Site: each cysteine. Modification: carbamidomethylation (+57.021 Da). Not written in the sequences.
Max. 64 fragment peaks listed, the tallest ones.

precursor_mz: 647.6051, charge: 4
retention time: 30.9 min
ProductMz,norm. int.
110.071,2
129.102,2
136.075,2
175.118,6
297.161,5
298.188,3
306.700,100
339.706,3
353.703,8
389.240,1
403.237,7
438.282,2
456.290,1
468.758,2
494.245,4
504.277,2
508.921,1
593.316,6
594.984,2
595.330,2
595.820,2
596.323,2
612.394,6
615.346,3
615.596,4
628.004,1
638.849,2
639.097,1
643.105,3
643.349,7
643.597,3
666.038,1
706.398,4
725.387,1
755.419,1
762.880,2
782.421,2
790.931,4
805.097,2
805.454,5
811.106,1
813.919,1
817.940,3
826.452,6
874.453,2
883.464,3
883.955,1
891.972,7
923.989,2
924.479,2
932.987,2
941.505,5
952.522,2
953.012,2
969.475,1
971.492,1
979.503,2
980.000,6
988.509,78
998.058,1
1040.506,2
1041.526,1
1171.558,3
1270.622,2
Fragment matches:
m/z 110.071: imm H
m/z 175.118: y1
m/z 297.161: b5++
m/z 298.188: y5-NH3++
m/z 306.700: y5++
m/z 353.703: b6++
m/z 403.237: b7++
m/z 438.282: int. PALR
m/z 468.758: b8++
m/z 494.245: b4
m/z 504.277: b9++
m/z 593.316: b5
m/z 594.984: y16+++
m/z 612.394: y5
m/z 615.346: y22++++
m/z 615.596: y22++++ isotope
m/z 628.004: y17+++
m/z 643.105: precursor-H2O++++
m/z 643.349: precursor-NH3++++
m/z 643.597: precursor-NH3++++ isotope
m/z 706.398: b6
m/z 725.387: b13++
m/z 755.419: y13++
m/z 782.421: y14-NH3++
m/z 790.931: y14++
m/z 805.097: b22+++
m/z 817.940: y15-NH3++
m/z 826.452: y15++
m/z 874.453: b16++
m/z 883.464: y16-NH3++
m/z 891.972: y16++
m/z 932.987: y17-NH3++
m/z 941.505: y17++
m/z 979.503: b18-H2O++
m/z 980.000: b18-NH3++
m/z 988.509: b18++
m/z 998.058: y18++
Match: Q(+0.98)RAHVIVMAATNRPNSIDPALRR
P(correct): 90%
Modified residues: deamidation on Q1; Theoretical neutral mass: 2586.3925 Da; Explained intensity: 86%; Backbone bonds with an ion: 12 of 22; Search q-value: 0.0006; Protein's organism: Homo sapiens; Precursor neutral mass: 2586.391 Da; Order taken from the database: R2-H4, T11-R13, P14-S16, I17-D18, P19-R22

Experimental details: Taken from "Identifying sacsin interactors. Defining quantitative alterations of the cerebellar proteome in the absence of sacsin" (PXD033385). Species in the dataset: Homo sapiens and Mus musculus. The study asks what sacsin, the protein lost in the neurodegenerative ataxia ARSACS, does in neurons. Endogenous sacsin was immunoprecipitated from SH-SY5Y cells differentiated into neurons, with SACS knockout cells as the negative control, to find its interactors. Label-free proteomics compared cerebella of 5-month-old Sacs knockout and wild-type mice (3 each, each injected twice). The proteins underwent trypsin digestion. The experiment used HCD for fragmentation.